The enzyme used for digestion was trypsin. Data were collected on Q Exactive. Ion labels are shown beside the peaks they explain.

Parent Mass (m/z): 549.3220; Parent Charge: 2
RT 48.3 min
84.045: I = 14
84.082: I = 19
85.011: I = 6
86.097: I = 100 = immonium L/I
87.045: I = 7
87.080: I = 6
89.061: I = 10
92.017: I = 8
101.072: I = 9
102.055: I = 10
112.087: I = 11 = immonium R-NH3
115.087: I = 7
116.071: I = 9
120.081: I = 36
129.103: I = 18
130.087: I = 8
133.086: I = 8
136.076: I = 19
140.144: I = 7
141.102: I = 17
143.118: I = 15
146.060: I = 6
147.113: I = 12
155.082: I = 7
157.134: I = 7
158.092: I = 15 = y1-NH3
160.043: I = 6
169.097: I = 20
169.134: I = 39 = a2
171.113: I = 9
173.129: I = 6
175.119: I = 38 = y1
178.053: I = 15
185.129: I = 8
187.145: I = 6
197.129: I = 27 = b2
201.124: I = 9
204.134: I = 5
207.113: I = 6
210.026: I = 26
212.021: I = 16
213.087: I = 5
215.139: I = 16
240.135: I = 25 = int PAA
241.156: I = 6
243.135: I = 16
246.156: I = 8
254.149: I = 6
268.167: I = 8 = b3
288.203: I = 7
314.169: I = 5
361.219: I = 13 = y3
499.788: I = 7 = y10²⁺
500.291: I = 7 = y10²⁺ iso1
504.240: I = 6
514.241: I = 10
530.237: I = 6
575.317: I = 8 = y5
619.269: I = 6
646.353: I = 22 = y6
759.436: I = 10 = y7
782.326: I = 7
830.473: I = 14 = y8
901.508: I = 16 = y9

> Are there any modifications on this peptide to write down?
Negative.

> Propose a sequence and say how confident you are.
VPAALAVDSVR [firm]